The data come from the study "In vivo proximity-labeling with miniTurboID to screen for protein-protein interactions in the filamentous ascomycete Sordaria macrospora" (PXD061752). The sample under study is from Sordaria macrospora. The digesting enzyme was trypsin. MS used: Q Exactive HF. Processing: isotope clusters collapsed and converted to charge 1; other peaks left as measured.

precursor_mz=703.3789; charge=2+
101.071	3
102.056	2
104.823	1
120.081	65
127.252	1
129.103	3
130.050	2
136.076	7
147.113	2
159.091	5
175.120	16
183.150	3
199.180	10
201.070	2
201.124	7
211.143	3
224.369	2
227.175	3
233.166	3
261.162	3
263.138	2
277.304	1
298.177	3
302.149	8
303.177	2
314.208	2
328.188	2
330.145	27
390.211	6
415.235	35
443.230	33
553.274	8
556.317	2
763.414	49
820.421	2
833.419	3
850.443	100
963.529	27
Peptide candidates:
1. [-17.0265]-QAFLISPLYSQR	0.99
Formula: C66H100N16O18 | Calculated mass: 1404.7402 Da | Precursor mass error: +2.2 ppm | Explained intensity: 94% | Protein match: DUF221 domain-containing protein (SMACR_00750, A0A8S8ZVC6) | Residues: 183-194 | Species: Sordaria macrospora | Measured neutral mass: 1404.743 Da | Order taken from the database: Q1-F3, P7-L8
Annotation:
101.07: immonium Q
120.08: immonium F
136.08: immonium Y
175.12: y1
183.15: internal PL-CO
199.18: internal LI-CO
201.12: internal IS
211.14: internal PL
227.18: internal LI
233.17: internal FL-CO
261.16: internal FL
298.18: internal ISP
302.15: a3
303.18: y2
314.21: internal LIS
330.15: b3
390.21: y3
415.24: a4
443.23: b4
553.27: y4
556.32: b5
763.41: y6
833.42: y7-NH3
850.44: y7
963.53: y8